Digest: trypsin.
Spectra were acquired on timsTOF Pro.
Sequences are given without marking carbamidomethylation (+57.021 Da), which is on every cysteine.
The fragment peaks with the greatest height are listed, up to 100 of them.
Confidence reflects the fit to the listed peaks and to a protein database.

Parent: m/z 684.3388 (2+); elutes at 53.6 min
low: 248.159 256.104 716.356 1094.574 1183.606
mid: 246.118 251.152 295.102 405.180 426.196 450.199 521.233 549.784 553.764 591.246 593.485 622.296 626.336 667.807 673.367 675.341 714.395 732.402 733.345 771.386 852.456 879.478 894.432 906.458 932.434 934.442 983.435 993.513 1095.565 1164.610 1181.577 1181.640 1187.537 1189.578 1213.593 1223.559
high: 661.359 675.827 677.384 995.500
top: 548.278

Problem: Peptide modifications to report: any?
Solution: No.

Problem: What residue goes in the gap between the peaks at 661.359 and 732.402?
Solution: Gap of 71.043 observed, consistent with residue mass 71.037 for alanine (A).

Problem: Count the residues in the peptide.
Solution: Peptide length = 11 residues.

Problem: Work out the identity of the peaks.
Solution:
m/z 548.28: y4
m/z 661.36: y5
m/z 675.83: p-NH3^2
m/z 675.34: p-H2O^2
m/z 1181.58: y10
m/z 993.51: y8
m/z 879.48: y7
m/z 450.20: internal STNF
m/z 732.40: y6
m/z 714.40: y6-H2O
m/z 1094.57: y9
m/z 256.10: b2-H2O
m/z 248.16: y2

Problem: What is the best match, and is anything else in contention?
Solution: WSTNFALHYTK (99%)

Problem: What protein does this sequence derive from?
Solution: Iron complex outermembrane recepter protein (SAMN05444388_101342, A0A1M5GBK5), residues 318 to 328.

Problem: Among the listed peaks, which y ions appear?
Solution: y2, y4, y5, y6, y7, y8, y9 and y10.